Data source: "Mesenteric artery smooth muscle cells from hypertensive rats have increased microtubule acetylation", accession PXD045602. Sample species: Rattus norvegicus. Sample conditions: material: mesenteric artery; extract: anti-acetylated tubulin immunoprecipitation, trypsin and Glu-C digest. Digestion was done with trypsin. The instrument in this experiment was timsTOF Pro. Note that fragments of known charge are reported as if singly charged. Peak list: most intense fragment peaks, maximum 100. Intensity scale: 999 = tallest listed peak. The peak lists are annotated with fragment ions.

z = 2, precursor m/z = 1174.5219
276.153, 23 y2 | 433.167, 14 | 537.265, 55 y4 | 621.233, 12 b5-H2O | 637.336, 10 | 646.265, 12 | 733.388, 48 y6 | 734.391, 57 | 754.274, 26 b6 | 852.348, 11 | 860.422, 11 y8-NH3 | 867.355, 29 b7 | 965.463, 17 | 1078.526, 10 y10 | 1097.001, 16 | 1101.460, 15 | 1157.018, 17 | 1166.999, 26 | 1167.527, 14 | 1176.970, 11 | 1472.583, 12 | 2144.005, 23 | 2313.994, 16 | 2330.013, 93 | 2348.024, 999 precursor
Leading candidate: EAM[Oxidation]QYDLSTTGGNSGSPVFNEK
Reliability: 90%
Modifications: oxidation on M3 | Cleavages seen: 6 of 21 | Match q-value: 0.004 | Protein: Glutamyl endopeptidase (sspA, P0C1U8) | Organism: Staphylococcus aureus | Observed mass: 2347.029 Da | Stretches of unproven order: E1-D6, S8-G12, N13-S16, P17-V18, F19-N20, E21-K22